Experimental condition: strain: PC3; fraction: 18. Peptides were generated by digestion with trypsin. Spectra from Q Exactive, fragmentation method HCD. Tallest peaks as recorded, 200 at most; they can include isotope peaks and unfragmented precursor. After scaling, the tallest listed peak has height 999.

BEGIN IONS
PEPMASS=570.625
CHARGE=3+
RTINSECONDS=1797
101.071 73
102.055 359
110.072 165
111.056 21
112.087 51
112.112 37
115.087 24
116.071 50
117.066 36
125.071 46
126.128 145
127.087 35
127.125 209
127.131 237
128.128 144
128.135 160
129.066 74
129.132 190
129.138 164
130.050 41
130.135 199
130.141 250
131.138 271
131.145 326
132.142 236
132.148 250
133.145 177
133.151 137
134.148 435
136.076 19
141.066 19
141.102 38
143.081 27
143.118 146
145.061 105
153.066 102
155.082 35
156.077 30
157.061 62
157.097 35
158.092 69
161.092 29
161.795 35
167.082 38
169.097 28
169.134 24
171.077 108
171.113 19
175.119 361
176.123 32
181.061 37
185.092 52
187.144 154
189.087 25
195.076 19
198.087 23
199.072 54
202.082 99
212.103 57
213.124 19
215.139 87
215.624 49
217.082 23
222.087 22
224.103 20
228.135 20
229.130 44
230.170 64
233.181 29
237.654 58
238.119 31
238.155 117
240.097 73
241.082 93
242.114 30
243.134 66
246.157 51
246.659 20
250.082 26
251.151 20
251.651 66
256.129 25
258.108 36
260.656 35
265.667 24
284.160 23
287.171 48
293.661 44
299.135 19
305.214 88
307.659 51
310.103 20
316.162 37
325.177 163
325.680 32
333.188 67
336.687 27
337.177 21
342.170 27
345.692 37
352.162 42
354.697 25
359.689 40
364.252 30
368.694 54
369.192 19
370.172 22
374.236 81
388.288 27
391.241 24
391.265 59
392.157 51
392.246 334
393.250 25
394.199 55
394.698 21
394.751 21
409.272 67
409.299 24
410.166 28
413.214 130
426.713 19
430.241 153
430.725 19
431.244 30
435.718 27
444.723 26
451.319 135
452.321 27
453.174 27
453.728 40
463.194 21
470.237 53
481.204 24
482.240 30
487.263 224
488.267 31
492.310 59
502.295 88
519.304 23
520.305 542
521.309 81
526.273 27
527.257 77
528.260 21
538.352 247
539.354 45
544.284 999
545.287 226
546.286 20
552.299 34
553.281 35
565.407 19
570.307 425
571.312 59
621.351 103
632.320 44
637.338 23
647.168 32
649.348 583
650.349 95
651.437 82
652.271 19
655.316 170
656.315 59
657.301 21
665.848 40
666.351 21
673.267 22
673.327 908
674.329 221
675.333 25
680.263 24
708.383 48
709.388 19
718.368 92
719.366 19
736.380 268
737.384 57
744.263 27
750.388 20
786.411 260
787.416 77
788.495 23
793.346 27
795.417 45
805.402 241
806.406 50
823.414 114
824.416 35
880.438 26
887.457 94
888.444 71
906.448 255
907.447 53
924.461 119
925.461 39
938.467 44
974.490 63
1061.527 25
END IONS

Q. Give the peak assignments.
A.
* 175.12 = y1
* 246.16 = y2
* 333.19 = y3
* 430.24 = y4
* 215.62 = y4²⁺
* 487.26 = y5
* 544.28 = y6
* 673.33 = y7
* 786.41 = y8
* 887.46 = y9
* 974.49 = y10
* 1061.53 = y11
* 392.25 = b1
* 520.31 = b2
* 649.35 = b3
* 736.38 = b4
* 823.41 = b5
* 924.46 = b6
* 158.09 = y1-NH3
* 229.13 = y2-NH3
* 316.16 = y3-NH3
* 413.21 = y4-NH3
* 470.24 = y5-NH3
* 526.27 = y6-H2O
* 527.26 = y6-NH3
* 655.32 = y7-H2O
* 435.72 = y9-NH3²⁺
* 502.30 = b2-H2O
* 632.32 = b3-NH3
* 718.37 = b4-H2O
* 805.40 = b5-H2O
* 906.45 = b6-H2O
* 364.25 = a1
* 492.31 = a2
* 621.35 = a3
* 708.38 = a4
* 795.42 = a5
* 127.09 = int GP-CO
* 155.08 = int GP
* 157.10 = int PS-CO
* 161.09 = int ST-CO
* 167.08 = int PS-H2O
* 171.08 = int ST-H2O
* 185.09 = int PS
* 187.14 = int TL-CO
* 189.09 = int ST
* 199.07 = int ES-H2O
* 212.10 = int GGP
* 215.14 = int TL
* 217.08 = int ES
* 224.10 = int GPS-H2O
* 238.12 = int PSA-H2O
* 240.10 = int QE-H2O
* 242.11 = int GPS
* 243.13 = int LE
* 256.13 = int PSA
* 258.11 = int QE
* 299.14 = int GGPS
* 101.07 = immonium Q
* 102.06 = immonium E
* 112.09 = immonium R-NH3
* 305.21 = intact tag
* 126.13 = reporter ion
* 127.13 = reporter ion
* 127.13 = reporter ion
* 128.13 = reporter ion
* 128.14 = reporter ion
* 129.13 = reporter ion
* 129.14 = reporter ion
* 130.14 = reporter ion
* 130.14 = reporter ion
* 131.14 = reporter ion
* 131.15 = reporter ion
* 132.14 = reporter ion
* 132.15 = reporter ion
* 133.15 = reporter ion
* 133.15 = reporter ion
* 134.15 = reporter ion
* 176.12 = y1 13C
* 393.25 = b1 13C
* 431.24 = y4 13C
* 488.27 = y5 13C
* 521.31 = b2 13C
* 528.26 = y6-NH3 13C
* 545.29 = y6 13C
* 546.29 = y6 13C2
* 650.35 = b3 13C
* 656.32 = y7-H2O 13C
* 674.33 = y7 13C
* 675.33 = y7 13C2
* 709.39 = a4 13C
* 719.37 = b4-H2O 13C
* 737.38 = b4 13C
* 787.42 = y8 13C
* 806.41 = b5-H2O 13C
* 824.42 = b5 13C
* 907.45 = b6-H2O 13C
* 925.46 = b6 13C

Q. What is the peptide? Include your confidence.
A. [+304.2071]-SQESSTLEGGPSAR
Probability: 0.99
Other contenders: none close

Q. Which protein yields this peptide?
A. Protein phosphatase 1 regulatory subunit 12C (PPP1R12C, Q9BZL4), residues 647 to 660.

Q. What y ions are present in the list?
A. y1, y2, y3, y4, y5, y6, y7, y8, y9, y10 and y11.

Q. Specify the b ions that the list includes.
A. b1, b2, b3, b4, b5 and b6.